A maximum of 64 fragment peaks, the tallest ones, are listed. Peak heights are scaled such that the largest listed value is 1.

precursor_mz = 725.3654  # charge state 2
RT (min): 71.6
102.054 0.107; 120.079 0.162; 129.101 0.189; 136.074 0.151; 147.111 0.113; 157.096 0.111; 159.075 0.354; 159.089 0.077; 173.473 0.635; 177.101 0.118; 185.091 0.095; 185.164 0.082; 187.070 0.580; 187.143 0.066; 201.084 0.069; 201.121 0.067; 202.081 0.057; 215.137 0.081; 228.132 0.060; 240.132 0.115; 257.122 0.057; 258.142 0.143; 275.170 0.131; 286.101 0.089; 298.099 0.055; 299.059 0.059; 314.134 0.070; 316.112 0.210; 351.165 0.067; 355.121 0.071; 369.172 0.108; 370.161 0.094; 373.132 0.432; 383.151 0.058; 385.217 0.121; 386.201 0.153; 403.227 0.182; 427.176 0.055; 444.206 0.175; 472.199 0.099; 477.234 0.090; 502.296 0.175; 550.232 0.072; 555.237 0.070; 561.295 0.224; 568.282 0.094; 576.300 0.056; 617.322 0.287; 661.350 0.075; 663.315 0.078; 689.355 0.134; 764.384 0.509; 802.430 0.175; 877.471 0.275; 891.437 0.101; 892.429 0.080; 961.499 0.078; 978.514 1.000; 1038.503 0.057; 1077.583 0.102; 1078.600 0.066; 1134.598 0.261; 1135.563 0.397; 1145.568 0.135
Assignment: DAEGVTLFDVQQK (very high)
Theoretical neutral mass: 1448.7147 Da; Mass error: +1.1 ppm; Share of listed intensity explained: 64%; Neutral mass: 1448.716 Da; Residues whose order the peaks leave open: D1-A2
Peak assignments:
102.054 0.107 (imm. E); 120.079 0.162 (imm. F); 129.101 0.189 (y1-H2O); 136.074 0.151 (?); 147.111 0.113 (y1); 157.096 0.111 (internal GV); 159.075 0.354 (a2); 159.089 0.077 (?); 173.473 0.635 (?); 177.101 0.118 (?); 185.091 0.095 (?); 185.164 0.082 (?); 187.070 0.580 (b2); 187.143 0.066 (internal TL-CO); 201.084 0.069 (internal AE); 201.121 0.067 (internal VT); 202.081 0.057 (?); 215.137 0.081 (internal TL); 228.132 0.060 (internal VQ); 240.132 0.115 (?); 257.122 0.057 (internal QQ); 258.142 0.143 (y2-NH3); 275.170 0.131 (y2); 286.101 0.089 (?); 298.099 0.055 (b3-H2O); 299.059 0.059 (?); 314.134 0.070 (?); 316.112 0.210 (b3); 351.165 0.067 (?); 355.121 0.071 (b4-H2O); 369.172 0.108 (?); 370.161 0.094 (?); 373.132 0.432 (b4); 383.151 0.058 (?); 385.217 0.121 (y3-H2O); 386.201 0.153 (y3-NH3); 403.227 0.182 (y3); 427.176 0.055 (?); 444.206 0.175 (a5); 472.199 0.099 (b5); 477.234 0.090 (?); 502.296 0.175 (y4); 550.232 0.072 (?); 555.237 0.070 (b6-H2O); 561.295 0.224 (?); 568.282 0.094 (?); 576.300 0.056 (?); 617.322 0.287 (y5); 661.350 0.075 (?); 663.315 0.078 (?); 689.355 0.134 (?); 764.384 0.509 (y6); 802.430 0.175 (?); 877.471 0.275 (y7); 891.437 0.101 (?); 892.429 0.080 (?); 961.499 0.078 (y8-NH3); 978.514 1.000 (y8); 1038.503 0.057 (?); 1077.583 0.102 (y9); 1078.600 0.066 (?); 1134.598 0.261 (y10); 1135.563 0.397 (?); 1145.568 0.135 (?)
Further peaks fit a co-eluting peptide: GFVDDIIQPSTTR (2+, m/z 724.87): y5 561.295, y6 689.355, y7 802.430, y10 1145.568

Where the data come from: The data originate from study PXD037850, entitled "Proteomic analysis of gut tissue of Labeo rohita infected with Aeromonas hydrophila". The biological material was derived from Labeo rohita. Proteomic comparison of intestine tissue of Labeo rohita (rohu) infected with Aeromonas hydrophila versus PBS-injected controls, sampled 48 hours after challenge. Label-free discovery proteomics on four pooled samples per group, with targeted SRM validation. The sample: material: intestine tissue; treatment: vehicle (PBS injection); time: 48 hours post infection. Protease: trypsin. Tandem mass spectra were obtained on Orbitrap Fusion by means of HCD fragmentation.